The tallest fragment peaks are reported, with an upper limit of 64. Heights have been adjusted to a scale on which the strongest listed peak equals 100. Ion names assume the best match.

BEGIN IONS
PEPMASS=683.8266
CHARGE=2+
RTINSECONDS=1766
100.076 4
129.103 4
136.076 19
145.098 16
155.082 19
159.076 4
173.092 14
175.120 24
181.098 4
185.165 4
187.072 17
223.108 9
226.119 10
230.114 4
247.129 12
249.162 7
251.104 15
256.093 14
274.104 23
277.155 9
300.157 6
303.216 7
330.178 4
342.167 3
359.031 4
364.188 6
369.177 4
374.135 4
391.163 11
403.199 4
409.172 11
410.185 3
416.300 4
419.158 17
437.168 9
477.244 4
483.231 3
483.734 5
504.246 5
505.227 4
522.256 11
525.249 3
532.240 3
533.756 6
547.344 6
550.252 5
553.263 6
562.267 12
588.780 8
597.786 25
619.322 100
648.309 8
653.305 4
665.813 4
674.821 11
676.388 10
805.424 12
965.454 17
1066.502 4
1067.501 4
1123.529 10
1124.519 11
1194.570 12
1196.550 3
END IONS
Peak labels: 175.120 [y1]; 303.216 [y2]; 416.300 [y3]; 547.344 [y4]; 676.388 [y5]; 805.424 [y6]; 965.454 [y7]; 483.231 [y7^2+]; 1066.502 [y8]; 533.756 [y8^2+]; 1123.529 [y9]; 562.267 [y9^2+]; 1194.570 [y10]; 597.786 [y10^2+]; 648.309 [y11^2+]; 173.092 [b2]; 525.249 [y8-NH3^2+]; 553.263 [y9-H2O^2+]; 588.780 [y10-H2O^2+]; 155.082 [b2-H2O]; 226.119 [b3-H2O]; 145.098 [a2]; 674.821 [prec-H2O^2+]; 230.114 [internal-TAG]; 1067.501 [y8 iso1]
Peptide: ATAGTC[Carbamidomethyl]EEMLKR, probability 0.99
PTMs: carbamidomethylation on C6
Molecular formula: C54H95N17O20S2
Precursor error: +0.4 ppm
Intensity explained: 40%
Bonds covered: 11 of 11
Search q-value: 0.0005
Protein match: Ribulose bisphosphate carboxylase large chain (rbcL, P06292)
Cleavage: one end was not made by the enzyme
Order not fixed by the main ion series: none

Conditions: Sample source (organism): Marchantia polymorpha. The protein sample was treated with trypsin for digestion. Run on Q Exactive, fragmented with HCD.